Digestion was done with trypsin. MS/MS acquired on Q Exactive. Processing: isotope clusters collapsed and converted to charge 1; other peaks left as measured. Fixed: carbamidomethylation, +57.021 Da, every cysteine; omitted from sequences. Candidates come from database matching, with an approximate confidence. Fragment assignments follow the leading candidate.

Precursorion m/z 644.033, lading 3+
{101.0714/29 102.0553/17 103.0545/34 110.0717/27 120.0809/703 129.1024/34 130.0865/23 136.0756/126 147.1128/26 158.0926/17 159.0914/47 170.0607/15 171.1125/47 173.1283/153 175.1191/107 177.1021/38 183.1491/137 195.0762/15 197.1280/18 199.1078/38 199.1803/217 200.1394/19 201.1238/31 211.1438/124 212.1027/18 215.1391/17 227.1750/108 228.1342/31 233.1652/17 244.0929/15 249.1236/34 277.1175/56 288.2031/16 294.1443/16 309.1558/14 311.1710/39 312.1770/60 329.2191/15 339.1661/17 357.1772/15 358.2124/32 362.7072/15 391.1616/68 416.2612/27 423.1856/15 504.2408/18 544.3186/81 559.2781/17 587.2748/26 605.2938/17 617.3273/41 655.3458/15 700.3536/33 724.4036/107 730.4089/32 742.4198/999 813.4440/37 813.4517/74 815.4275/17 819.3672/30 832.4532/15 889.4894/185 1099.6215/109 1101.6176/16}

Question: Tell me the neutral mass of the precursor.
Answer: Applying (m/z − 1.00728) × 3 yields 1929.077 Da.

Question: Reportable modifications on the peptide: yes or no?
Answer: Negative.

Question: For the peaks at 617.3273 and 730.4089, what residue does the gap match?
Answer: The gap is 113.0816, which matches leucine or isoleucine (L/I), residue mass 113.0841.

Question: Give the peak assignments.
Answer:
| m/z | ion |
|---|---|
| 175.1191 | y1+ +R |
| 288.2031 | y2+ +L |
| 416.2612 | y3+ +Q |
| 544.3186 | y4+ +Q |
| 742.4198 | y6+ +PT |
| 889.4894 | y7+ +F |
| 1099.6215 | y9+ +PL |
| 227.1750 | b2+ +LI |
| 617.3273 | b5+ +FEN |
| 730.4089 | b6+ +L |
| 158.0926 | y1-NH3+ |
| 724.4036 | y6-H2O+ |
| 362.7072 | y6-H2O++ |
| 813.4517 | b7-H2O+ |
| 199.1803 | a2+ |
| 171.1125 | int(TP-CO) |
| 183.1491 | int(PL-CO) |
| 197.1280 | int(LT-H2O) |
| 199.1078 | int(TP) |
| 200.1394 | int(NL-CO) |
| 211.1438 | int(PL) |
| 215.1391 | int(LT) |
| 228.1342 | int(NL) |
| 244.0929 | int(EN) |
| 249.1236 | int(FE-CO) |
| 277.1175 | int(FE) |
| 339.1661 | int(ENL-H2O) |
| 357.1772 | int(ENL) |
| 358.2124 | int(PLF) |
| 391.1616 | int(FEN) |
| 504.2408 | int(IFEN) |
| 101.0714 | immonium Q |
| 102.0553 | immonium E |
| 120.0809 | immonium F |

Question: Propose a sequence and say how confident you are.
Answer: LIFENLTPLFPTQQLR
Conf.: 99%

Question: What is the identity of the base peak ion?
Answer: The ion observed at m/z 742.4198 is y6+. It represents the last 6 residues (PTQQLR), charge 1+.

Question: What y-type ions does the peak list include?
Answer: y1, y2, y3, y4, y6, y7 and y9.

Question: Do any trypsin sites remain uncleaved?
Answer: No site was missed.